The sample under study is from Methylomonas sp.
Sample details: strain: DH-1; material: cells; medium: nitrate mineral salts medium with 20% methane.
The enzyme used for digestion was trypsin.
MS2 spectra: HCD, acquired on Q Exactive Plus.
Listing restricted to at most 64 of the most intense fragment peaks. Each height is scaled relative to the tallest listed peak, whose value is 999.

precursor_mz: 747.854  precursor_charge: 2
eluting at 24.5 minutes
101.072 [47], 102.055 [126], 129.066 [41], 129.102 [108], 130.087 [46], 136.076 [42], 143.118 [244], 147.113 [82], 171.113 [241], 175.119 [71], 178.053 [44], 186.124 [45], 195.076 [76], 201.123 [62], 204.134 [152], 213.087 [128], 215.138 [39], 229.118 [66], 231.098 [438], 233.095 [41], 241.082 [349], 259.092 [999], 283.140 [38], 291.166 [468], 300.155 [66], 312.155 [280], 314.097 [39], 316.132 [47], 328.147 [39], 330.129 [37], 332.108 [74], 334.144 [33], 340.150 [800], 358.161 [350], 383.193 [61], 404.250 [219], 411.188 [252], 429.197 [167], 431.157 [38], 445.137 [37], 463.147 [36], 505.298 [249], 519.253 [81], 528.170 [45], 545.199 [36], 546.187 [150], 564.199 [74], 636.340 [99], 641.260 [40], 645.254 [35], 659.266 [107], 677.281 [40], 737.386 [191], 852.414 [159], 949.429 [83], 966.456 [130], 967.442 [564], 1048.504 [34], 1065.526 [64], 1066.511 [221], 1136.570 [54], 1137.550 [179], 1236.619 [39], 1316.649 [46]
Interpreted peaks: 147.11 (y1 +K), 204.13 (y2 +G), 291.17 (y3 +S), 404.25 (y4 +I), 505.30 (y5 +T), 636.34 (y6 +M), 737.39 (y7 +T), 852.41 (y8 +D), 967.44 (y9 +N(+0.98)), 1066.51 (y10 +V), 1137.55 (y11 +A), 1236.62 (y12 +V), 259.09 (b2 +EE), 358.16 (b3 +V), 429.20 (b4 +A), 129.10 (y1-H2O), 130.09 (y1-NH3), 186.12 (y2-H2O), 949.43 (y9-H2O), 1048.50 (y10-H2O), 241.08 (b2-H2O), 340.15 (b3-H2O), 411.19 (b4-H2O), 102.06 (a1), 231.10 (a2), 143.12 (int(VA-CO)), 171.11 (int(VA)), 201.12 (int(IS)), 215.14 (int(TI)), 229.12 (int(EV)), 233.10 (int(TM)), 300.16 (int(EVA)), 314.10 (int(N(+0.98)DT-H2O)), 316.13 (int(TMT-H2O)), 330.13 (int(VN(+0.98)D)), 332.11 (int(N(+0.98)DT)), 334.14 (int(TMT)), 463.15 (int(N(+0.98)DTM))
Putative peptide: EEVAVN(+0.98)DTMTISGK
Confidence: 99%
Modified residues: deamidation on N6
Formula: C61H103N15O26S
Bond coverage: 12 of 13
Precursor neutral mass: 1493.693 Da
Residues the ladder does not order: none